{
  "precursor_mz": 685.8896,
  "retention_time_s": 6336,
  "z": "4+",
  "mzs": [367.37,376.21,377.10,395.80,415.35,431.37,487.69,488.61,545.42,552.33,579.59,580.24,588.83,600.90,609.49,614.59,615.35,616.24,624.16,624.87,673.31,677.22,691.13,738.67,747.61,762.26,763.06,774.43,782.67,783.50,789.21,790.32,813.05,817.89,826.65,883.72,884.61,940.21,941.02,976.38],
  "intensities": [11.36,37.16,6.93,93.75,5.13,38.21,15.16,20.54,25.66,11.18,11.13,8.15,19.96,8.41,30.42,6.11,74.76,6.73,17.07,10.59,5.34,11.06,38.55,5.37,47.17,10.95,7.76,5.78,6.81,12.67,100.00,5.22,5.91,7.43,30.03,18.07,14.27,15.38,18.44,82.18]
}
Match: [TMT6plex]-DLPEEYLSAIYNEIAGK[TMT6plex]K[TMT6plex]
Certainty: 0.99
Mods: a TMT 6/10/11-plex tag on the N-terminus, a TMT 6/10/11-plex tag on K17 and a TMT 6/10/11-plex tag on K18 | Chemical formula: C117[13C]12H205N24[15N]3O37 | Precursor mass error: -0.4 ppm | Share of listed intensity explained: 62% | Bond coverage: 9 of 17 | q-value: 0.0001 | Protein match: Brefeldin A-inhibited guanine nucleotide-exchange protein 1 (Arfgef1, G3X9K3) | Taxon: Mus musculus | Neutral mass: 2739.529 Da | Stretches of unproven order: D1-L7, S8-A9, E13-I14
Ion assignments:
ion	m/z
y2²⁺	367.37
y1	376.21
y1 isotope	377.10
y3²⁺	395.80
y4²⁺	431.37
b7²⁺ or y11-H2O³⁺	545.42
y6²⁺	552.33
y7²⁺	609.49
b9-H2O²⁺	615.35
b9²⁺	624.16
y8²⁺	691.13
y9-H2O²⁺	738.67
y9²⁺	747.61
b11²⁺ or y16³⁺	762.26
y11²⁺	826.65
b6 or b15²⁺	976.38

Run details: This sample is of Mus musculus origin. The digesting enzyme was trypsin. Fragmented using CID. The fragment scans are low resolution (about ±0.5 m/z).